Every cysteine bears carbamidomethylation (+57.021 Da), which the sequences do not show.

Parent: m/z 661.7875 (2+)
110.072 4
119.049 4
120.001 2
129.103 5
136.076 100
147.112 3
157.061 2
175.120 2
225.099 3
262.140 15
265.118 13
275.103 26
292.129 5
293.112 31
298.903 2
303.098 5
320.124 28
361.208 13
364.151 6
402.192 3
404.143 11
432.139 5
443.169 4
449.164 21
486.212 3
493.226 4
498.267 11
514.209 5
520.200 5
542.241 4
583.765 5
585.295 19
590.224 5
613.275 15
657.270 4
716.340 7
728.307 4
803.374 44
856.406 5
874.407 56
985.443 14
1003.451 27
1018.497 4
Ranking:
1. [Acetyl]-NYEASMSHVDK	confident, 99%
Mods: acetylation on the N-terminus; Molecular formula: C55H83N15O21S; Matched intensity: 88%; From protein: Inositol polyphosphate-5-phosphatase A (INPP5A, Q14642); Observed mass: 1321.560 Da
Interpreted peaks:
110.072,imm(H)
129.103,y1-H2O
136.076,imm(Y)
147.112,y1
157.061,b1
225.099,internal-SH
262.140,y2
265.118,internal-YE-CO
275.103,internal-YE-H2O
292.129,a2
293.112,internal-YE
303.098,b2-NH3
320.124,b2
361.208,y3
364.151,internal-YEA
402.192,y7^2+
432.139,b3-NH3
443.169,internal-SMSH
449.164,b3
493.226,y9-H2O^2+
498.267,y4
520.200,b4
583.765,y10^2+
585.295,y5
716.340,y6
803.374,y7
856.406,y8-H2O
874.407,y8
985.443,y9-H2O
1003.451,y9

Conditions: organism=Homo sapiens. Protease used: trypsin. The fragments were produced by HCD.